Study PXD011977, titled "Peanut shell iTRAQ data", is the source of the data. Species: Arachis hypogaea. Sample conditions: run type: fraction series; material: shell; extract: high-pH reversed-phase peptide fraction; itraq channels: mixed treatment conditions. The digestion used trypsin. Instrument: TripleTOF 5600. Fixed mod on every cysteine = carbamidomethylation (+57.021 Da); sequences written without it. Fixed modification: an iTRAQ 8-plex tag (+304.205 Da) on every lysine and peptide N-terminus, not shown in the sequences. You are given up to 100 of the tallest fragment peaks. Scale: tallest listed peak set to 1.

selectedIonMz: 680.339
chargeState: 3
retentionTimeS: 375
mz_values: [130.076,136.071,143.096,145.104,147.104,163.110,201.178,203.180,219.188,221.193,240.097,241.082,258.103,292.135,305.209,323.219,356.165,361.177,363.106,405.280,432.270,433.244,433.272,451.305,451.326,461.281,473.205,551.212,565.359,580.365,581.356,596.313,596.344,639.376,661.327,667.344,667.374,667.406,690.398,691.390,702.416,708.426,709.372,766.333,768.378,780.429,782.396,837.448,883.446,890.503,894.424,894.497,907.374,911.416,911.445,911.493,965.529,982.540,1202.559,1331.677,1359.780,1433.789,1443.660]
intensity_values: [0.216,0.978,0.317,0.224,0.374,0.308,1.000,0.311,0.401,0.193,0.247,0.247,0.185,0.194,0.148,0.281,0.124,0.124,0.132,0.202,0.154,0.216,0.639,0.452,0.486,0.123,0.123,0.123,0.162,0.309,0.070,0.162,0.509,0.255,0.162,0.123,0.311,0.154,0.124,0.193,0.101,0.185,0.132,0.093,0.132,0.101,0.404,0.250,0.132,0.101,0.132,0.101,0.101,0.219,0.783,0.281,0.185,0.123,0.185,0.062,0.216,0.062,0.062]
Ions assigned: {"451.326": "y1 +K", "580.365": "y2 +E", "708.426": "y3 +Q", "837.448": "y4 +E", "965.529": "y5 +Q", "433.272": "b1 +Q", "596.344": "b2 +Y", "667.374": "b3 +A", "782.396": "b4 +N[+0.9840]", "911.445": "b5 +E", "1202.559": "b7 +YQ", "690.398": "y3-18", "691.390": "y3-17", "894.424": "b5-17", "405.280": "a1", "639.376": "a3", "883.446": "a5"}
Putative IDs:
* QYAN[+0.9840]EYQEQEK | very strong, 99%
Molecular formula: C75[13C]14H135N21[15N]2O31; Backbone bonds with an ion: 10 of 10; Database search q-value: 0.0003; Protein: 60S ribosomal protein (Ahy_B05g074249, A0A444YYB3); Protein's organism: Arachis hypogaea; Neutral mass: 2037.995 Da; Stretches of unproven order: none